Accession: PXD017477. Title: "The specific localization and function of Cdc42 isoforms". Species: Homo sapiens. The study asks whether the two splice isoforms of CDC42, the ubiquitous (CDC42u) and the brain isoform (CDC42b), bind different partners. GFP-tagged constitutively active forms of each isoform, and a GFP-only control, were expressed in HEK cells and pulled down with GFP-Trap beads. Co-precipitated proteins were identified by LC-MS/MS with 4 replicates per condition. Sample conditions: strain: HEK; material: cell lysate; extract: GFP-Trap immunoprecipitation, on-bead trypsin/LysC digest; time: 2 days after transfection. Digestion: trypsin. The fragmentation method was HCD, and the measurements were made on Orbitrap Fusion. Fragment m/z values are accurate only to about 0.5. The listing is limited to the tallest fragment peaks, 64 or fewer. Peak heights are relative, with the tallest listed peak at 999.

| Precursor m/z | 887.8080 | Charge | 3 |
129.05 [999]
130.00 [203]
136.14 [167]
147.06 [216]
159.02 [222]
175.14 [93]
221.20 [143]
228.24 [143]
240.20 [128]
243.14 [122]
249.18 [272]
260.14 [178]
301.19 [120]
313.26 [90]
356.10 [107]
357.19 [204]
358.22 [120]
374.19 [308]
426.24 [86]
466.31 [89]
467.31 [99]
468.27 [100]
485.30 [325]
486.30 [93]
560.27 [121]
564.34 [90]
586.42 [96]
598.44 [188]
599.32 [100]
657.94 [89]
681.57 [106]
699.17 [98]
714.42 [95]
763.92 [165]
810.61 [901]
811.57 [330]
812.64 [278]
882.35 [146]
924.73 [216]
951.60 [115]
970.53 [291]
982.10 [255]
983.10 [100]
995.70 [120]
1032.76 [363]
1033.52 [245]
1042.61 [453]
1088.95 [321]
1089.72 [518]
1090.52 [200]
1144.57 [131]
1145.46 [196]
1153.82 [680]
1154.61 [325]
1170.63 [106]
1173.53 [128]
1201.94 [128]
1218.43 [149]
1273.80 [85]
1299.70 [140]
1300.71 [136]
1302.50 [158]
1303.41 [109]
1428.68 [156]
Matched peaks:
y1+	147.06
y2+	260.14
y3+	374.19
y4+	560.27
y9+	1090.52
y13++	810.61
y15++	924.73
y16++	982.10
y17++	1032.76
y18++	1088.95
y19++	1153.82
b3+	228.24
b5+	485.30
b6+	598.44
b12++	681.57
b17++	951.60
b21++	1201.94
y1-H2O+	129.05
y3-NH3+	357.19
b5-H2O+	467.31
b5-NH3+	468.27
y2-NH3+ or b5++	243.14
b4+ or y3-H2O+	356.10
b10+ or b19-H2O++	1042.61
b20++ or y19-H2O++	1144.57
imm(Y)	136.14
imm(W)	159.02
b5+ isotope	486.30
Peptide candidates: {"GGLKELTDLDYRPIAMQSLWNIK": 0.99}
PTMs: none
Theoretical neutral mass: 2660.3996 Da
Error: +1.0 ppm
Bonds covered: 14 of 22
Source protein: Phosphatidylinositol 3,4,5-trisphosphate 5-phosphatase 2 (INPPL1, O15357)
Position in protein: 487-509
Neutral mass: 2660.402 Da
Order not fixed by the main ion series: G1-L3, L9-D10, Y11-R12, P13-I14, A15-Q17, S18-L19